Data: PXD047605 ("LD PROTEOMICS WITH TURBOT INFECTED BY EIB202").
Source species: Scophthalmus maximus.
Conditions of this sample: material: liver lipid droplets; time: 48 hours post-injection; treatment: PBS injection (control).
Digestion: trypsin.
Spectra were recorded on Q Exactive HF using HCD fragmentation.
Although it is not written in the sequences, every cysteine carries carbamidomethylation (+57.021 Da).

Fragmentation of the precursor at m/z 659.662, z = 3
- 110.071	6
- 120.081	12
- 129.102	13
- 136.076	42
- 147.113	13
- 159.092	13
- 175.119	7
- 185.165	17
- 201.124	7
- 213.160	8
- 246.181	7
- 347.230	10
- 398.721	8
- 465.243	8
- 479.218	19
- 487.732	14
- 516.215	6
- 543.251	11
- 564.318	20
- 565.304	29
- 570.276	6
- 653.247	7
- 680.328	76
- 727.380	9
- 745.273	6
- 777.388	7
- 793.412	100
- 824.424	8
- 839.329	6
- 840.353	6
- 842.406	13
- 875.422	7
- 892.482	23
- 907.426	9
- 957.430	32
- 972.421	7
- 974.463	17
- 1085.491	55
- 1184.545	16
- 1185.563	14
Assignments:
110.071: Imm-H
129.102: y1-H2O
136.076: Imm-Y
147.113: y1
185.165: a2
201.124: int TV
213.160: b2
246.181: y2
347.230: y3
465.243: b4
479.218: b8++
543.251: b9++
564.318: b5
565.304: y5
680.328: y6
727.380: b6
793.412: y7
842.406: b7
892.482: y8
907.426: b16-NH3++
957.430: b8
1085.491: b9
1184.545: b10
Call: LVDHVYDDQVIDSMTVK, almost certain, 99%
Formula: C86H137N21O30S
Calculated mass: 1975.9561 Da
Share of listed intensity explained: 78%
Backbone bonds with an ion: 13 of 16
Observed mass: 1975.964 Da